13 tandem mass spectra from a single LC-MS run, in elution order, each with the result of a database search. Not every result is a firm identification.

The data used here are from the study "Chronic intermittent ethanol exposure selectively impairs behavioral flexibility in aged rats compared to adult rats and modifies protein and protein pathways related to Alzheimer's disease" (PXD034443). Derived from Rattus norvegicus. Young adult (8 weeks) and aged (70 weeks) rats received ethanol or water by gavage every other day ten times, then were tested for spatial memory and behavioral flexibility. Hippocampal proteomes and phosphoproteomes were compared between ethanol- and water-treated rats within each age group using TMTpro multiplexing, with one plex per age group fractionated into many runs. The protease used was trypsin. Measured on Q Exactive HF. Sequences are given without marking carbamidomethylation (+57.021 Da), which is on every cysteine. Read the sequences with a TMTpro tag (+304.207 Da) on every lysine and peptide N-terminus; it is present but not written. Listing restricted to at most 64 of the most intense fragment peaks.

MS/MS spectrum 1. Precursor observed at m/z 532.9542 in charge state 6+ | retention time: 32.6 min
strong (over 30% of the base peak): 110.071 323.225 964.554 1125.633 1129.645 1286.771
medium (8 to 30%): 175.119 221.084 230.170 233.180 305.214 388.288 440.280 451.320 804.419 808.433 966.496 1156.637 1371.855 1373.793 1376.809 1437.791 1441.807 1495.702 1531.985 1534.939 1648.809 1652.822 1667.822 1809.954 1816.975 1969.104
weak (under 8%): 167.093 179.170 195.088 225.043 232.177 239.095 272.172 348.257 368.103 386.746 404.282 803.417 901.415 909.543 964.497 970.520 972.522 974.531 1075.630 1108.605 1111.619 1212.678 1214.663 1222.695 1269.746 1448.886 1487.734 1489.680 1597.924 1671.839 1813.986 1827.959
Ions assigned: none
Candidates, best first: unknown

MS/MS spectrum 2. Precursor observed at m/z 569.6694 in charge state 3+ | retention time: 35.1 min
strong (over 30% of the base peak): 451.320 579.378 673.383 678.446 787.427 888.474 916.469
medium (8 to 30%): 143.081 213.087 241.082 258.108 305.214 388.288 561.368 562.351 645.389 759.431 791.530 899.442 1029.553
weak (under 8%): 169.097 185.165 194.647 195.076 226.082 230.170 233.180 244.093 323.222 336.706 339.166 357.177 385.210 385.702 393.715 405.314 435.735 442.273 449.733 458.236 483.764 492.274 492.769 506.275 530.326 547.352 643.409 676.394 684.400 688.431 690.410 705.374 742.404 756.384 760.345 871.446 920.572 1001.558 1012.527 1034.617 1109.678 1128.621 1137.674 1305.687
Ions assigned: none
Candidates, best first: no peptide assigned

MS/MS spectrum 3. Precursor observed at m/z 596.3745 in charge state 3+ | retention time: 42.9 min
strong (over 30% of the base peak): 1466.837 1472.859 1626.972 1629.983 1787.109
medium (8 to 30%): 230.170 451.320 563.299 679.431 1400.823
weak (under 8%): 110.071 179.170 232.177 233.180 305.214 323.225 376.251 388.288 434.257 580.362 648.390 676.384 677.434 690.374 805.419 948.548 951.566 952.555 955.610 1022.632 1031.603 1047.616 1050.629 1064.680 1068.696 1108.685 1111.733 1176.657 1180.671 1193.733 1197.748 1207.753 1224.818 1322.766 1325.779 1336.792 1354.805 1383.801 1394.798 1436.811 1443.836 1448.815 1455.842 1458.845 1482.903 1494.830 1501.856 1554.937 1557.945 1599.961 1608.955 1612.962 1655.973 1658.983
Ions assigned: {"451.320": "y(1)", "580.362": "y(2)", "679.431": "y(3)", "1111.733": "y(4)", "1224.818": "y(5)", "677.434": "y(6)++", "434.257": "b(1)", "563.299": "b(2)", "676.384": "b(3)", "1108.685": "b(4)", "1207.753": "b(5)", "1336.792": "b(6)", "648.390": "a(3)", "1787.109": "p", "305.214": "whole tag"}
Candidates, best first:
1) EEIKVEK (0.90)

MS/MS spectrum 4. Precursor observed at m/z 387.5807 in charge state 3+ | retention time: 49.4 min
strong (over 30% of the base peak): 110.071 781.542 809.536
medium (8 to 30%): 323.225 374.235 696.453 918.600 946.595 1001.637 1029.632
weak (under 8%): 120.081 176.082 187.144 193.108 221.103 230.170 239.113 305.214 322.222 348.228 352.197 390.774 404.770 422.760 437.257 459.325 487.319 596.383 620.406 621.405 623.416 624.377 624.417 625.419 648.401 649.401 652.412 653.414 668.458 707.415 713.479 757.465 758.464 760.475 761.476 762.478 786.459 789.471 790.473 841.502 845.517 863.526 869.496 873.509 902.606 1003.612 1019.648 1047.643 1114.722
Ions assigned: none
Candidates, best first: none found

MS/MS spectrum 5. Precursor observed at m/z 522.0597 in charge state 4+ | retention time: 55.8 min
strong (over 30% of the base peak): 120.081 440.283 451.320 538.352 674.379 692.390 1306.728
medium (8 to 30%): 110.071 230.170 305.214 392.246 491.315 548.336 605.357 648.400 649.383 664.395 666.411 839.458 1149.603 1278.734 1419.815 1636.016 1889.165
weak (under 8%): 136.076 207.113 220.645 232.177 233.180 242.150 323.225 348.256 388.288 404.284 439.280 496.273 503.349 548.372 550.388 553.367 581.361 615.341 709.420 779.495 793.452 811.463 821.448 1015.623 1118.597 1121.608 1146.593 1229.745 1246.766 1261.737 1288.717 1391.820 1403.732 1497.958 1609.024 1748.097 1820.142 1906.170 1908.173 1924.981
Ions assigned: none
Candidates, best first: no confident match

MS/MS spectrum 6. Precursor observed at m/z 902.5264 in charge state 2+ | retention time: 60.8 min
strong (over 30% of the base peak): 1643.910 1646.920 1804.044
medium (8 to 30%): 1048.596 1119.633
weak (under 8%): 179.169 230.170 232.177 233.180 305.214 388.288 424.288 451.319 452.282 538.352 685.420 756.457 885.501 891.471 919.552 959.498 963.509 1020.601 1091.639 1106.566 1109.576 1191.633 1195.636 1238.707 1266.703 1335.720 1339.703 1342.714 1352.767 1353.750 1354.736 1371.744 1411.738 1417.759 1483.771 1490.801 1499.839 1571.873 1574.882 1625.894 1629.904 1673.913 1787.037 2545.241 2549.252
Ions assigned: none
Candidates, best first: no confident match

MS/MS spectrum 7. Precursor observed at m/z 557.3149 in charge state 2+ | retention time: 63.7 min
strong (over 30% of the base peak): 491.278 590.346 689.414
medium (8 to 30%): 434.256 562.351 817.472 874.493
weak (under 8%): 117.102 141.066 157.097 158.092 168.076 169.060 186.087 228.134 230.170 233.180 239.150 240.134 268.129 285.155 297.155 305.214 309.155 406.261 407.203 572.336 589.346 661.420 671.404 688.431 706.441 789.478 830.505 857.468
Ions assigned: none
Candidates, best first: no reliable match

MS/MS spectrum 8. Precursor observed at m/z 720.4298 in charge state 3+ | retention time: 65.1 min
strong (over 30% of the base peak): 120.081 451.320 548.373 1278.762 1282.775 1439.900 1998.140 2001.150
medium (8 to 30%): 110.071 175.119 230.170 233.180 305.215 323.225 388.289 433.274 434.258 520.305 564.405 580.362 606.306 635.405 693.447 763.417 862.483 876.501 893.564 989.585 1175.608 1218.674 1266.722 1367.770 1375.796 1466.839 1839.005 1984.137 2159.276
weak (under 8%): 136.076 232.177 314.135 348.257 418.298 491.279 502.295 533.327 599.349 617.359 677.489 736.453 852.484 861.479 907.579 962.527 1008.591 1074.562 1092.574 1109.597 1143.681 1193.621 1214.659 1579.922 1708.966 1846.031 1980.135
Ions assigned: none
Candidates, best first: none found

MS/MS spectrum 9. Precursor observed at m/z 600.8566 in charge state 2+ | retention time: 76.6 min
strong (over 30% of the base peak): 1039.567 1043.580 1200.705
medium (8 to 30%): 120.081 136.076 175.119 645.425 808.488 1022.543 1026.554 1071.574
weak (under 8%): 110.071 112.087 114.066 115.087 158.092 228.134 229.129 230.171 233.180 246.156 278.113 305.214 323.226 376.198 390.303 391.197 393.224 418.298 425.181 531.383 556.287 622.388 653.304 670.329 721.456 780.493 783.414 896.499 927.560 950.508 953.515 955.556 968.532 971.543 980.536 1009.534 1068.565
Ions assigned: {"175.119": "y(1)", "246.156": "y(2)", "393.224": "y(3)", "556.287": "y(4)", "670.329": "y(5)", "783.414": "y(6)", "418.298": "b(1)", "531.383": "b(2)", "645.425": "b(3)", "808.488": "b(4)", "955.556": "b(5)", "158.092": "y(1)-NH3", "229.129": "y(2)-NH3", "376.198": "y(3)-NH3", "653.304": "y(5)-NH3", "390.303": "a(1)", "780.493": "a(4)", "927.560": "a(5)", "1200.705": "p", "391.197": "int(LNY)", "425.181": "int(NYF)", "112.087": "imm(R-NH3)", "120.081": "imm(F)", "136.076": "imm(Y)", "305.214": "whole tag"}
Candidates, best first:
1) LLNYFAR (0.90)

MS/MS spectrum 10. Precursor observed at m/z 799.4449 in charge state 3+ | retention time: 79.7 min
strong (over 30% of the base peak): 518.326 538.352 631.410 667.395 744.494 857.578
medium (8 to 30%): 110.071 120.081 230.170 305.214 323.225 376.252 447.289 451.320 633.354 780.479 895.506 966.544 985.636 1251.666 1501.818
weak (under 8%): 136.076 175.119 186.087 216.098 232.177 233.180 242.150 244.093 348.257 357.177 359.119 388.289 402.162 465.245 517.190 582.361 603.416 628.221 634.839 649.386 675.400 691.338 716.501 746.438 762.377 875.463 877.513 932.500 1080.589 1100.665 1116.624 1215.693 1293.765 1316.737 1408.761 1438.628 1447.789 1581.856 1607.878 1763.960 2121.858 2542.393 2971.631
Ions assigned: none
Candidates, best first: unknown

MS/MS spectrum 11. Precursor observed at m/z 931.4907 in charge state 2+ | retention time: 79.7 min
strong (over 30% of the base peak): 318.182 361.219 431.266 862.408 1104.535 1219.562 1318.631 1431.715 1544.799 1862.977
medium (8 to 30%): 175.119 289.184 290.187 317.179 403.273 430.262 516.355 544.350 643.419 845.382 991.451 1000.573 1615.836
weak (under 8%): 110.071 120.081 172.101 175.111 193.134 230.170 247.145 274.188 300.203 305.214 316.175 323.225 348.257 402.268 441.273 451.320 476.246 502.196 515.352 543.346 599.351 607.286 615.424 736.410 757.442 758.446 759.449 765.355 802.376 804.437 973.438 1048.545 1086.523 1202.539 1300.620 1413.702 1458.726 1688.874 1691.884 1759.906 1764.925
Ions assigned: none
Candidates, best first: no reliable match

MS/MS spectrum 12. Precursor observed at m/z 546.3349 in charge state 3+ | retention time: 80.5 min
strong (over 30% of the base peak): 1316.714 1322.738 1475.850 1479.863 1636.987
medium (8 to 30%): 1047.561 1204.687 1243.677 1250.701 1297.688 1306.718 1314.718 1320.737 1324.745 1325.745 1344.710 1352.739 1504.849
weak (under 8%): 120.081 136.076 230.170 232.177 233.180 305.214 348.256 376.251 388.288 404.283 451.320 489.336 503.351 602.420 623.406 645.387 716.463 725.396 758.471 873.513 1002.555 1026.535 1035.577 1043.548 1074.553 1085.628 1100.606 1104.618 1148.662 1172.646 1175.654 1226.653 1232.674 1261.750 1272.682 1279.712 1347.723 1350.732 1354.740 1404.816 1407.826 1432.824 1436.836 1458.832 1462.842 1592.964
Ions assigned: none
Candidates, best first: no confident match

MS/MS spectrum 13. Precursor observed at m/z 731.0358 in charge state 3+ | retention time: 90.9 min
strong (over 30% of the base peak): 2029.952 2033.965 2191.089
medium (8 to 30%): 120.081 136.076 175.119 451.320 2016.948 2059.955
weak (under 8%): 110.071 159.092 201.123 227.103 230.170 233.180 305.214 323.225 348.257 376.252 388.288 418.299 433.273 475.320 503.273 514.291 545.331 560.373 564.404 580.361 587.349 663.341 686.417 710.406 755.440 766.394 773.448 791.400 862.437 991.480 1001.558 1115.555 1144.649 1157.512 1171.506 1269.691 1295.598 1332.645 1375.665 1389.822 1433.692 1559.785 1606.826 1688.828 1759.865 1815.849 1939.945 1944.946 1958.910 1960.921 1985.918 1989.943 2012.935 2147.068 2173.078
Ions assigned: none
Candidates, best first: unassigned